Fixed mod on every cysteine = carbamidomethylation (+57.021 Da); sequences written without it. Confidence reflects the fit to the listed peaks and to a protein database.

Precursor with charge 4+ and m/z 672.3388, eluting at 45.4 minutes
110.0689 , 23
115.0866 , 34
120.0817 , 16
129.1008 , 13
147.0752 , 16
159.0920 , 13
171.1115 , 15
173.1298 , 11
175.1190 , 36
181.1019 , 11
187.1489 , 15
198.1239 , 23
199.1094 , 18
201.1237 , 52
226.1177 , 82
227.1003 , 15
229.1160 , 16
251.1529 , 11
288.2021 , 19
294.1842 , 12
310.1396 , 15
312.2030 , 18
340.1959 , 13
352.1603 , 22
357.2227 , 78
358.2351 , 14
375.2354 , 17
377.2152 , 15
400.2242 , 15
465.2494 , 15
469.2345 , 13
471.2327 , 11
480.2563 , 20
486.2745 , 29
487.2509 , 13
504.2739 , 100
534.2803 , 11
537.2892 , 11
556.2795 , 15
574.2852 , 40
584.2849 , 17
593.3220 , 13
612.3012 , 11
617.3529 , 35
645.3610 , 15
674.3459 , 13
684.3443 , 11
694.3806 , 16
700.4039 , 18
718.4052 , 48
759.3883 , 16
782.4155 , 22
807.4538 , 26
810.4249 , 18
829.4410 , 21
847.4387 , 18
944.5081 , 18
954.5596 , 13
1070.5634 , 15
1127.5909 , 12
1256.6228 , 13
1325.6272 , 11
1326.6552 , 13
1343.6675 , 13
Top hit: SSPQPTLFDVHLFGESPETIESIR, probable
Calculated mass: 2685.3286 Da; Precursor error: -0.9 ppm; Explained intensity: 44%; Bonds covered: 8 of 23; Observed mass: 2685.326 Da; Order taken from the database: S1-S16
Fragment annotation:
110.0689 → immonium H
120.0817 → immonium F
147.0752 → a2
175.1190 → y1
288.2021 → y2
352.1603 → int(DVH)
357.2227 → y3-H2O
375.2354 → y3
486.2745 → y4-H2O
487.2509 → y4-NH3
504.2739 → y4
574.2852 → int(PTLFD)
617.3529 → y5
700.4039 → y6-H2O
718.4052 → y6
829.4410 → y7-H2O
847.4387 → y7
944.5081 → y8
1256.6228 → b23^2+
1343.6675 → precursor^2+

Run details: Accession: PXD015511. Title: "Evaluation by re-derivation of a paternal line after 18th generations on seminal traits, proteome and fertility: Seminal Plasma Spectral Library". This sample is of Oryctolagus cuniculus origin. The study asks whether 18 generations of selection for daily weight gain in a paternal rabbit line changed semen traits, the seminal plasma and sperm proteome, and fertility, by comparing two groups re-derived from vitrified embryos. These runs form a spectral library: a pool of seminal plasma from both groups, split into gel slices and run in data-dependent mode to support later SWATH quantification. Experimental condition: strain: paternal line R; material: seminal plasma; extract: 1D SDS-PAGE gel slices, in-gel trypsin digest. Digestion protease: trypsin. Mass spectrometer: TripleTOF 5600.